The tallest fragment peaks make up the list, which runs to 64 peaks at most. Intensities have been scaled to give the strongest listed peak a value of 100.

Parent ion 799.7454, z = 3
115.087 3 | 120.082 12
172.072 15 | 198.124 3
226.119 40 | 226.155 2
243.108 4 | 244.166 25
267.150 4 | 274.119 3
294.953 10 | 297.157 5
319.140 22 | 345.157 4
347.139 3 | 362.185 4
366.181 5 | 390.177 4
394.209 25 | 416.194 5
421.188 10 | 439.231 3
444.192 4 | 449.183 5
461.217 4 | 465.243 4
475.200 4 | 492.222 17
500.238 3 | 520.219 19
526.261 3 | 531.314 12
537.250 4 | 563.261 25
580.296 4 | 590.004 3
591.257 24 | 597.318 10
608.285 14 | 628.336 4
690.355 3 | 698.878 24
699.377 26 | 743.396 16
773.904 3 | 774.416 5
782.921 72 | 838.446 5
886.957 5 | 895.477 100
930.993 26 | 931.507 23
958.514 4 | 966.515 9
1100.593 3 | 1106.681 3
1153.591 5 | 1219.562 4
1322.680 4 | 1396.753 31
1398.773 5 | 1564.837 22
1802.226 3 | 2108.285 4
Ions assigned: 895.48 -> y19^2+; 782.92 -> y17^2+; 226.12 -> int PQ; 1396.75 -> y15; 930.99 -> y20^2+; 699.38 -> y15^2+ isotope; 244.17 -> y2; 394.21 -> int APQP; 698.88 -> y15^2+; 591.26 -> b6-17; 319.14 -> b3; 1564.84 -> y17; 520.22 -> b5-17; 743.40 -> y7; 172.07 -> b2; 608.29 -> b6; 120.08 -> imm(F); 531.31 -> y5; 966.52 -> y21^2+; 449.18 -> b4-17; 366.18 -> int FFA; 297.16 -> int APQ; 886.96 -> y19-17^2+; 774.42 -> y17-17^2+; 838.45 -> y18-17^2+; 537.25 -> b5; 465.24 -> int PAPGAA; 628.34 -> y6-18; 958.51 -> y9; 1100.59 -> y11; 439.23 -> int PGAAAA; 198.12 -> int PQ-28; 500.24 -> int PN[Deamidated]STV; 226.16 -> y2-18
Proposed peptides: {"GNFFAAPQPAPGAAAASKPN[Deamidated]STVPK": "99%"}
Modified residues: deamidation on N20 | Matched intensity: 76% | Organism: Homo sapiens | Observed mass: 2396.214 Da | Order not shown by the fragments: G1-N2, P7-Q8, P9-A10, P11-A14, S17-K18, P19-N20, S21-V23, P24-K25

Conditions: The specimen is from Homo sapiens. MS/MS fragmentation: HCD.